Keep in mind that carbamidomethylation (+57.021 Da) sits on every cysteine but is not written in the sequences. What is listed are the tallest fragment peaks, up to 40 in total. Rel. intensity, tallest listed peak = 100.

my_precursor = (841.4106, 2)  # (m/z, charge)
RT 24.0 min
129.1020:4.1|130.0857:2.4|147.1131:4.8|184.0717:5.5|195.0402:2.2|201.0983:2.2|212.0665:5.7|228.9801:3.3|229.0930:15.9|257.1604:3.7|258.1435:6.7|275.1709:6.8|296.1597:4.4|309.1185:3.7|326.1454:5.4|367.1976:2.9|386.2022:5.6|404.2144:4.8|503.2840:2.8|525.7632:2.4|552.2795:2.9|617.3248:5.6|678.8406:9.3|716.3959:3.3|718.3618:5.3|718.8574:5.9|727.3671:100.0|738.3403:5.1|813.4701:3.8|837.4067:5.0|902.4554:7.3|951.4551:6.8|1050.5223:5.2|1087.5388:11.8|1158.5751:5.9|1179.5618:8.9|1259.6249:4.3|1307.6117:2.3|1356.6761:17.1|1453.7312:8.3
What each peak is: 147.1131 -> y1; 275.1709 -> y2; 404.2144 -> y3; 503.2840 -> y4; 617.3248 -> y5; 716.3959 -> y6; 902.4554 -> y8; 1087.5388 -> y10; 1158.5751 -> y11; 1259.6249 -> y12; 1356.6761 -> y13; 678.8406 -> y13 2+; 1453.7312 -> y14; 727.3671 -> y14 2+; 229.0930 -> b2; 326.1454 -> b3; 129.1020 -> y1-H2O; 130.0857 -> y1-NH3; 257.1604 -> y2-H2O; 258.1435 -> y2-NH3; 386.2022 -> y3-H2O; 718.3618 -> y14-H2O 2+; 718.8574 -> y14-NH3 2+; 212.0665 -> b2-NH3; 309.1185 -> b3-NH3; 201.0983 -> a2; 296.1597 -> internal PPT; 367.1976 -> internal PPTA; 552.2795 -> internal PPTAGQ
Top hit: NNPPTAGQGEVNVEQK - 99%
Monoisotopic mass: 1680.8067 Da; Mass error: -0.0 ppm; Matched intensity: 84%; Observed mass: 1680.807 Da

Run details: Sample conditions: organism: Metallosphaera javensis; material: whole cells; treatment: none (host monoculture). The protease used was trypsin. Instrument and fragmentation method: Orbitrap Exploris 480, HCD.